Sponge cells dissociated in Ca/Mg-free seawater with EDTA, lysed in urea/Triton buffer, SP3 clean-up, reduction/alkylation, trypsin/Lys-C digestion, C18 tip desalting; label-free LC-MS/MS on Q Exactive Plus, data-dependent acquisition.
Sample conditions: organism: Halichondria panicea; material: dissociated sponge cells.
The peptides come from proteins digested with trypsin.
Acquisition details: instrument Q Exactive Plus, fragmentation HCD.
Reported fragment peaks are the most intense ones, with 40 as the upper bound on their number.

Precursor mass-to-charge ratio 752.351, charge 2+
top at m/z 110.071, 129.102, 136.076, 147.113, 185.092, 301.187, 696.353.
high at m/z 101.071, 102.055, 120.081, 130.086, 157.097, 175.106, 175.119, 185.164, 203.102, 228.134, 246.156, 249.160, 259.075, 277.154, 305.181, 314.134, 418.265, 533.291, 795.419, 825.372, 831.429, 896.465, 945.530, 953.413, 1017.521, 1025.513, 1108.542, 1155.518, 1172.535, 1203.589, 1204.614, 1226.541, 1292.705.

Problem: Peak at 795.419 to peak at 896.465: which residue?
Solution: The distance between the peaks is 101.046, which fits the residue mass of threonine (T), 101.048.

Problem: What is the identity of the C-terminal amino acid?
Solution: Lysine (K).

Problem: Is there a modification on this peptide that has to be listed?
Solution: Yes. Present: oxidation on M4.

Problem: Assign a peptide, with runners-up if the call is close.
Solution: TTEM(+15.99)ETVYDLGTK (prob. 99%)

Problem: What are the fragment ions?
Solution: y1 at 147.113; y3 at 305.181; y4 at 418.265; y5 at 533.291; y6 at 696.353; y7 at 795.419; y8 at 896.465; y9 at 1025.513; y10 at 1172.535; b2 at 203.102; y1-18 at 129.102; y1-17 at 130.086; y10-64 at 1108.542; y10-17 at 1155.518; b2-18 at 185.092; b3-18 at 314.134; a2 at 175.106; immonium E at 102.055; immonium Y at 136.076